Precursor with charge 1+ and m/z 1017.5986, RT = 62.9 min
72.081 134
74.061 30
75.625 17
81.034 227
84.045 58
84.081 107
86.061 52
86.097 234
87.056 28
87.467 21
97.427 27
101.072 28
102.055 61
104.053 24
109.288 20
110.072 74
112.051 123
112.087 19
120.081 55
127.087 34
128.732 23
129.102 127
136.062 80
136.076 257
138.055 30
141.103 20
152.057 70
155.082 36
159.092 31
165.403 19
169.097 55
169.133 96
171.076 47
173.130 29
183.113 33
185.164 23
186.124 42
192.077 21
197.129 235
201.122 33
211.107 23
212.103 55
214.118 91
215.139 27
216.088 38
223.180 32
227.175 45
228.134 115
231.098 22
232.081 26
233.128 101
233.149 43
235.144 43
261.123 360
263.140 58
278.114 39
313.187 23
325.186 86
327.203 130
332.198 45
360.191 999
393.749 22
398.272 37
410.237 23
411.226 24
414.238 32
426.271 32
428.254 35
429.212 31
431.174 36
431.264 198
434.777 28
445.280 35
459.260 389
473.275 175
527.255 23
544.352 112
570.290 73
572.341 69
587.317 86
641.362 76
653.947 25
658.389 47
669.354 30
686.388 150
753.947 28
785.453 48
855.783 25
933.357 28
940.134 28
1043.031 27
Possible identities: {"VPYVINVTL": "near certain, 99%"}
Theoretical neutral mass: 1016.5906 Da | Mass error: +0.7 ppm | Backbone bonds with an ion: 6 of 8 | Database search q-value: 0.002 | Protein match: ATP-dependent RNA helicase DDX1 (DDX1, Q92499) | Location: 584-592 | Order not shown by the fragments: V1-P2, T8-L9
Assigned peaks: Imm-V (72.08), Imm-T (74.06), Imm-L/I (86.10), Imm-N (87.06), Imm-Y (136.08), a2 (169.13), b2 (197.13), y2-H2O (215.14), y2 (233.15), int VIN (327.20), a3 (332.20), b3 (360.19), int VINV (426.27), y4-H2O (428.25), a4 (431.26), b4 (459.26), int PYVI (473.28), a5 (544.35), b5 (572.34), int PYVIN (587.32), a6 (658.39), b6-NH3 (669.35), b6 (686.39), b7 (785.45)

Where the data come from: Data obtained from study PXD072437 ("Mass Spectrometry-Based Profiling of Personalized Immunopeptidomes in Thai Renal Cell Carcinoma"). The sample analysed here came from Homo sapiens. Immunopeptidomes of renal cell carcinoma tumours from 13 patients were profiled to find tumour-specific HLA class I ligands and neoantigens. Patient exome sequencing gave personalised protein databases. Peptides were identified by database search and de novo sequencing, and each tumour's peptides were fractionated and run as a fraction series. The sample: material: kidney tumour tissue; clinical group: renal cell carcinoma; extract: HLA class I immunopeptides (W6/32 immunoprecipitation); fraction: 7. The peptides went into the measurement without being digested by a protease. The experiment used Q Exactive HF as its mass spectrometer.